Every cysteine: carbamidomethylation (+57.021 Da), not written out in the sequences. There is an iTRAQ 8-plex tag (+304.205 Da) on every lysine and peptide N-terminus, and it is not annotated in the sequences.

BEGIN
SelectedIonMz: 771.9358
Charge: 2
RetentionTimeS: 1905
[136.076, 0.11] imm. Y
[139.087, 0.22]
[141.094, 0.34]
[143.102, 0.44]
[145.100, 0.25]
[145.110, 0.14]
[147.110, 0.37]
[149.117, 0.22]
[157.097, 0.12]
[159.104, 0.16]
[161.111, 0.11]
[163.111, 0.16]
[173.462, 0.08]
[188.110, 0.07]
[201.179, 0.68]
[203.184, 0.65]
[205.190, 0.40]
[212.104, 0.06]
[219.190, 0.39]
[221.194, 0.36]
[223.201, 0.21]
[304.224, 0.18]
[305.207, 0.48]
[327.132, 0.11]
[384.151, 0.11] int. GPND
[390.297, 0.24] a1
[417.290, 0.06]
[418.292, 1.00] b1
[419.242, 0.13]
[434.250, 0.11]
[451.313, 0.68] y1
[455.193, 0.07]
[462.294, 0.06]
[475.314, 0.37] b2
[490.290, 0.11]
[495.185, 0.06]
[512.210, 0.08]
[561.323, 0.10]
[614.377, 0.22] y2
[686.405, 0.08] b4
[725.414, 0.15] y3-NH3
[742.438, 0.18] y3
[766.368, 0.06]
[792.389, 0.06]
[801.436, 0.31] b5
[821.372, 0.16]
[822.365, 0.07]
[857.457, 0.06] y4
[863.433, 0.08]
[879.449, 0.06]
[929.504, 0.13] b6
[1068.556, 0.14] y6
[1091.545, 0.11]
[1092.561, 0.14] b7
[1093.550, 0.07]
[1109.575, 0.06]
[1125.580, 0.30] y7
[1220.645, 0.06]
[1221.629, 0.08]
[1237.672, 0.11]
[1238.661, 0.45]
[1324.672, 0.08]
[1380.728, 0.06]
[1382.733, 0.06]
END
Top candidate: LGPNDQYK (high)
Molecular formula: C55[13C]14H111N17[15N]2O20
Backbone bonds with an ion: 6 of 7
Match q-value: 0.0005
Measured neutral mass: 1541.857 Da
Stretches of unproven order: P3-N4

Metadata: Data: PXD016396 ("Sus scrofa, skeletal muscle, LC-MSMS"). Species sampled: Sus scrofa domesticus. Conditions of this sample: run type: fraction series; strain: Duroc x Landrace x Large White crossbred; material: longissimus dorsi skeletal muscle; multiplexed diets: control (1.31% lysine), lysine deficiency (0.83% lysine), lysine rescue, pooled reference; fraction: 10. Protease: trypsin. Acquisition: HCD on Orbitrap Fusion.